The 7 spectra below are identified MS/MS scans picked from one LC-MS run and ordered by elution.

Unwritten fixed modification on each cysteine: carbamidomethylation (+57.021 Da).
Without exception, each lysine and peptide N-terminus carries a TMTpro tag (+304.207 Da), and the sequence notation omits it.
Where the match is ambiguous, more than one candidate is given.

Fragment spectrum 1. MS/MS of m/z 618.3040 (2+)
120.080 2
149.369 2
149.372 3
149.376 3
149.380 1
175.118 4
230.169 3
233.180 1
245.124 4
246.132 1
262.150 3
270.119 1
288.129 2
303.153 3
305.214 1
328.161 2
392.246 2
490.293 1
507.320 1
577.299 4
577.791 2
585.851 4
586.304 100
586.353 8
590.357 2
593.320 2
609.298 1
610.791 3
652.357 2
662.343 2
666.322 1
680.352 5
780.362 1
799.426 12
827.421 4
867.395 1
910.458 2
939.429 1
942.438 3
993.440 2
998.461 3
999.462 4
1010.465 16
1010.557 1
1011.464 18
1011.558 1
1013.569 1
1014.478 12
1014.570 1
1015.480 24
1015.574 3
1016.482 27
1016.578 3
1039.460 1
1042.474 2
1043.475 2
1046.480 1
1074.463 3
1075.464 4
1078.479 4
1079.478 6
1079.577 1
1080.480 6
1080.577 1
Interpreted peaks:
  120.080 immonium F
  175.118 y1
  245.124 y2-NH3
  262.150 y2
  270.119 y4-NH3^2
  305.214 intact tag
  392.246 b1
  586.304 parent-CH4SO^2
  593.320 b3
  609.298 parent-H2O^2
  652.357 a4
  662.343 b4-H2O
  666.322 y6-CH4SO
  680.352 b4
  780.362 y7-CH4SO
  799.426 a5
  827.421 b5
  910.458 b6-CH4SO
  1043.475 b7-H2O
Proposed peptide: SNSSFM(ox)SR
Confidence in the match: 0.90
Formula: C44[13C]7H83N13[15N]2O18S | Intensity explained: 43% | Bond coverage: 6 of 7 | Residues whose order the peaks leave open: N2-S3

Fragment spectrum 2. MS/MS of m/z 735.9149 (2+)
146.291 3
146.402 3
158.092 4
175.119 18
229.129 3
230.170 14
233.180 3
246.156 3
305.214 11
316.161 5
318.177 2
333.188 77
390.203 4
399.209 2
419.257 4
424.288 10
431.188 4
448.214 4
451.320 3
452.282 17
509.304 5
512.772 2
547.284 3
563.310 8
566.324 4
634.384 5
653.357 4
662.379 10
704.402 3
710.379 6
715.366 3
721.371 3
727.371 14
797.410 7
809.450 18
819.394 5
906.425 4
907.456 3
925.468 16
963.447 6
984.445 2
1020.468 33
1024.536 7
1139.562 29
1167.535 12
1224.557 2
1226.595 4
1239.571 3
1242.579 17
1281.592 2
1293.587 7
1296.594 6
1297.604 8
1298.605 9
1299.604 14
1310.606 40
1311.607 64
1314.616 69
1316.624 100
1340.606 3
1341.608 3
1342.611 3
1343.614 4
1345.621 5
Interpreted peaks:
  305.214 intact tag
  419.257 b1
  451.320 y1
  563.310 b3
  634.384 a4
  662.379 b4
  809.450 y4
Proposed peptide: NGSVPTCK
Confidence in the match: 0.90
Formula: C50[13C]14H109N13[15N]4O19S | Intensity explained: 8% | Bond coverage: 4 of 7 | Residues whose order the peaks leave open: G2-S3, P5-C7
Apparently also in the isolation window: FGGSGSQVDSAR, charge 2, m/z 736.38; its peaks: y1 175.119, y2 246.156, y3 333.188, y4 448.214, b2 509.304, y5 547.284, b3 566.324, b4 653.357, b5 710.379, b6 797.410, y8 819.394, y9 906.425, b7 925.468, y10 963.447, y11 1020.468, b8 1024.536, b9 1139.562, b10 1226.595

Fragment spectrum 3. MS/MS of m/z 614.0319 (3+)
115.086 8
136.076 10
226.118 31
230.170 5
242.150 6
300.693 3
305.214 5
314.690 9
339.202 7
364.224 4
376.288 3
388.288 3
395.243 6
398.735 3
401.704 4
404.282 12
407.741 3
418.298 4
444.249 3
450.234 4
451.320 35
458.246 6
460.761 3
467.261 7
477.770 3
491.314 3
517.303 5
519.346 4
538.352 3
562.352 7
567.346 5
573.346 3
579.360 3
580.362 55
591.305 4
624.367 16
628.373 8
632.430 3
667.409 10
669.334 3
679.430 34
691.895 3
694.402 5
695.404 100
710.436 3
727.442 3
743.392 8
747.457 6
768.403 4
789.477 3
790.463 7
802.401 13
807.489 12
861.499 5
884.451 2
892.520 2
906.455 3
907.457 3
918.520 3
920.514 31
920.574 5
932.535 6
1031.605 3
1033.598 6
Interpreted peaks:
  136.076 immonium Y
  226.118 internal PQ
  242.150 internal QL
  305.214 intact tag
  339.202 internal PQL
  376.288 a1
  395.243 y4-H2O^2
  404.282 b1
  451.320 y1
  467.261 internal PQLQ
  562.352 y2-H2O
  567.346 b2
  573.346 y7^2
  580.362 y2
  624.367 b3
  628.373 y9-H2O^2
  667.409 a4
  679.430 y3
  695.404 b4
  789.477 y4-H2O
  790.463 y4-NH3
  807.489 y4
  892.520 a6
  920.514 b6
  920.574 y5
  1031.605 y6-NH3
  1033.598 b7
Proposed peptide: VYGAPQLQVEK
Confidence in the match: 0.99
Formula: C72[13C]14H140N16[15N]4O23 | Intensity explained: 73% | Bond coverage: 9 of 10 | Residues whose order the peaks leave open: P5-Q6

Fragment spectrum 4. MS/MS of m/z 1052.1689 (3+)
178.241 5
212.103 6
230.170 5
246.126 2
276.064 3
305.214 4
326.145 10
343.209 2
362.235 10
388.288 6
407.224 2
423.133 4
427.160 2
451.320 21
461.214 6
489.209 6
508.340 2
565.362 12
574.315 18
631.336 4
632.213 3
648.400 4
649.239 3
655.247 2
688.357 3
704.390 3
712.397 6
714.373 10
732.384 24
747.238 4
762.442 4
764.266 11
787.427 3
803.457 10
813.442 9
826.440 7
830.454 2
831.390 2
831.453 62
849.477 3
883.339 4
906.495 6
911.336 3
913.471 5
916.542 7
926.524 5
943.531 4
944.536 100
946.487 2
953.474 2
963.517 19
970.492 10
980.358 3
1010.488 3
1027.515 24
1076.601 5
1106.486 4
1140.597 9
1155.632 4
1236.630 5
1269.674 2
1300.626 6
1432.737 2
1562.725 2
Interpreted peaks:
  212.103 internal PN
  276.064 internal CD
  305.214 intact tag
  326.145 internal PNN
  362.235 b1
  423.133 internal CDF
  451.320 y1
  489.209 internal PNNY
  565.362 y2
  574.315 b3
  631.336 b4
  648.400 y3-CH4SO
  649.239 internal PNNYC
  704.390 a5
  712.397 y3
  714.373 b5-H2O
  732.384 b5
  762.442 y4-CH4SO
  764.266 internal PNNYCD
  803.457 a6
  813.442 b6-H2O
  826.440 y4
  831.453 b6
  849.477 y5-CH4SO
  906.495 y6-CH4SO
  913.471 y5
  916.542 a7
  926.524 b7-H2O
  944.536 b7
  953.474 y6-NH3
  963.517 y7-CH4SO
  970.492 y6
  1010.488 y7-NH3
  1027.515 y7
  1076.601 y8-CH4SO
  1140.597 y8
  1155.632 b9
  1236.630 y9-CH4SO
  1269.674 b10
  1300.626 y9
  1432.737 b11
  1562.725 y11
Proposed peptide: GPDGTVIPNNYCDFCLGGSNM(ox)NK
Confidence in the match: 0.99
Formula: C121[13C]14H210N32[15N]4O44S3 | Intensity explained: 87% | Bond coverage: 19 of 22 | Residues whose order the peaks leave open: P2-D3, P8-N9, D13-F14

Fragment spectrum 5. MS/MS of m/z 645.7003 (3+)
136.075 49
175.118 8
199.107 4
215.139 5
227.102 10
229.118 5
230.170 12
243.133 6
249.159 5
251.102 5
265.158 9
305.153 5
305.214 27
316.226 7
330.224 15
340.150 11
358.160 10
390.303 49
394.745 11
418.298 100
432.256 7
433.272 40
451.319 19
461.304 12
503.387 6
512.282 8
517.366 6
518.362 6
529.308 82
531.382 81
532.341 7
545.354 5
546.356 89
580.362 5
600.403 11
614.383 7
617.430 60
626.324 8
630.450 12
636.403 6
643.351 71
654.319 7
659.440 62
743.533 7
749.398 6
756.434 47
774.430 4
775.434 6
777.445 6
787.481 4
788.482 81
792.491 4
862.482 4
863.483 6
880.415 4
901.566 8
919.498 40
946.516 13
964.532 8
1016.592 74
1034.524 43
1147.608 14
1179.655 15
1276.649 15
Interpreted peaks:
  136.075 immonium Y
  175.118 y1
  215.139 internal IE-CO
  229.118 internal LD
  243.133 internal IE
  265.158 y5^2
  305.214 intact tag
  340.150 internal ELD-H2O
  358.160 internal ELD
  432.256 y4
  433.272 b1
  512.282 y5-NH3
  518.362 a2
  529.308 y5
  546.356 b2
  626.324 y6-NH3
  643.351 y6
  659.440 b3
  756.434 y7
  788.482 b4
  901.566 b5
  919.498 y8
  1016.592 b6
  1034.524 y9
  1147.608 y10
  1179.655 b7
  1276.649 y11
Proposed peptide: QLIELDYLNPGSIR
Confidence in the match: 0.99
Formula: C81[13C]7H144N20[15N]2O26 | Intensity explained: 61% | Bond coverage: 11 of 13 | Residues whose order the peaks leave open: G11-I13

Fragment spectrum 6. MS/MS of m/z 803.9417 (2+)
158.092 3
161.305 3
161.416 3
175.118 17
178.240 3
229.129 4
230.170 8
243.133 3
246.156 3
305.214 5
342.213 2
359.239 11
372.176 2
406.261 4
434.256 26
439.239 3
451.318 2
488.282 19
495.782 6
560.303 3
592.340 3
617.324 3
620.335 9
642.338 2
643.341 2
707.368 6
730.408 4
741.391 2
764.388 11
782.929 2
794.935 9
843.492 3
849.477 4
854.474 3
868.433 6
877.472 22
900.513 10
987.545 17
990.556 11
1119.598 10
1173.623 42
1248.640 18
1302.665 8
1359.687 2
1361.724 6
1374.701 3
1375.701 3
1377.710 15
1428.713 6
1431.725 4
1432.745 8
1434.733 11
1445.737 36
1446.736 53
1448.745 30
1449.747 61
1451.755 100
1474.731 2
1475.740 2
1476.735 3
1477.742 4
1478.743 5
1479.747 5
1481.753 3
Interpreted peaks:
  158.092 y1-NH3
  175.118 y1
  229.129 y2-NH3
  243.133 internal LE
  246.156 y2
  305.214 intact tag
  342.213 y3-NH3
  359.239 y3
  372.176 internal LEE
  406.261 a1
  434.256 b1
  488.282 y4
  592.340 a2
  617.324 y5
  620.335 b2
  707.368 b3
  730.408 y6
  764.388 b4
  794.935 parent-H2O^2
  843.492 y7
  849.477 a5
  877.472 b5
  900.513 y8
  987.545 y9
  990.556 b6
  1119.598 b7
  1173.623 y10
  1248.640 b8
  1361.724 b9
Proposed peptide: EWSGLLEELAR
Confidence in the match: 0.99
Formula: C66[13C]7H116N16[15N]2O22 | Intensity explained: 41% | Bond coverage: 10 of 10 | Residues whose order the peaks leave open: none

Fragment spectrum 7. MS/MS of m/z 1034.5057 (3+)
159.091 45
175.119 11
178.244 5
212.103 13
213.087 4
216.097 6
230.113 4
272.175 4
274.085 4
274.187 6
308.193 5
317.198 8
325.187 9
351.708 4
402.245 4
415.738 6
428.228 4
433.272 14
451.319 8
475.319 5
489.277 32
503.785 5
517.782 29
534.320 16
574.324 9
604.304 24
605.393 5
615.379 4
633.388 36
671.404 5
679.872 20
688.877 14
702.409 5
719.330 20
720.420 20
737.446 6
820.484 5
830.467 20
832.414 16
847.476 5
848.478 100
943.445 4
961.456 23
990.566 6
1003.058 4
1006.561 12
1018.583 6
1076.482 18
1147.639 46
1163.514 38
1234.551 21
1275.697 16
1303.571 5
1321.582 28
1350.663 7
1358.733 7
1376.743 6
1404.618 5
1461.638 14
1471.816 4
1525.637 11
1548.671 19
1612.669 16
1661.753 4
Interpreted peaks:
  159.091 immonium W
  175.119 y1
  212.103 internal QT-H2O
  216.097 internal SQ
  230.113 internal QT
  274.187 y2
  402.245 y3
  428.228 internal QWL
  433.272 b1
  489.277 y4
  534.320 b2
  604.304 y5
  605.393 a3
  615.379 b3-H2O
  633.388 b3
  702.409 b4-H2O
  719.330 y6
  720.420 b4
  820.484 a5
  830.467 b5-H2O
  832.414 y7
  848.478 b5
  943.445 y8-H2O
  961.456 y8
  1076.482 y9
  1147.639 b7
  1163.514 y10
  1234.551 y11
  1275.697 b8
  1303.571 y12-H2O
  1321.582 y12
  1358.733 b9-H2O
  1376.743 b9
  1404.618 y13-CH4SO
  1461.638 y14-CH4SO
  1471.816 b10-H2O
  1525.637 y14
  1548.671 y15-CH4SO
  1612.669 y15
  1661.753 y16-CH4SO
Proposed peptide: QTVSQWLQTLSGM(ox)SASDELDDSQVR
Confidence in the match: 0.99
Formula: C123[13C]7H210N34[15N]2O49S | Intensity explained: 79% | Bond coverage: 22 of 24 | Residues whose order the peaks leave open: W6-L7, G12-M13

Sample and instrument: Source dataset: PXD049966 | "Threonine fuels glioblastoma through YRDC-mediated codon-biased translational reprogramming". Organism: Homo sapiens. Sample details: strain: GSC456; material: glioblastoma stem cells; health: glioblastoma; fraction: 04. Proteins were subjected to digestion with trypsin. Which instrument and fragmentation? Orbitrap Fusion Lumos and HCD.